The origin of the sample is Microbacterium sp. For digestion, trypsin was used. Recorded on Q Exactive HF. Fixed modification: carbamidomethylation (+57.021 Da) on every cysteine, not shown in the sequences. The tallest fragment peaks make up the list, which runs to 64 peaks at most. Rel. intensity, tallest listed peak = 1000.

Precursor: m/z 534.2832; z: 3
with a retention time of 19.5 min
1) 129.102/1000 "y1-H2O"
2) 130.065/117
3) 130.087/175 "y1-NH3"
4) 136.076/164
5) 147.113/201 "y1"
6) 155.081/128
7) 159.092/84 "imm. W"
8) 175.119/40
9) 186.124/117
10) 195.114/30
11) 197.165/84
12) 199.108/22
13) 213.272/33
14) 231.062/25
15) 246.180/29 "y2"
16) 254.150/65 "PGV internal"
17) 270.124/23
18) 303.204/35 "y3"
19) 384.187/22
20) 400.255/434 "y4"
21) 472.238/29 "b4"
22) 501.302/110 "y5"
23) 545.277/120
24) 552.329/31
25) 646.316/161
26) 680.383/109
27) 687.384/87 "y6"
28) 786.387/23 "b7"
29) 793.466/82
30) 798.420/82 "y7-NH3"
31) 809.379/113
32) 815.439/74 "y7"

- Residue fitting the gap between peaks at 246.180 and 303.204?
  They sit 57.024 apart, and that matches glycine (G) (residue mass 57.021).

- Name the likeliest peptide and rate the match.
    KLDDEGKQWTPGVK: 90%
  KLDEDGKQWTPGVK: 10%
Looks chimeric with: IGRPQQLYTGSPER, 3+, precursor 534.62. Ions: y1 175.119, y6 646.316, b6 680.383, b7 793.466, y7 809.379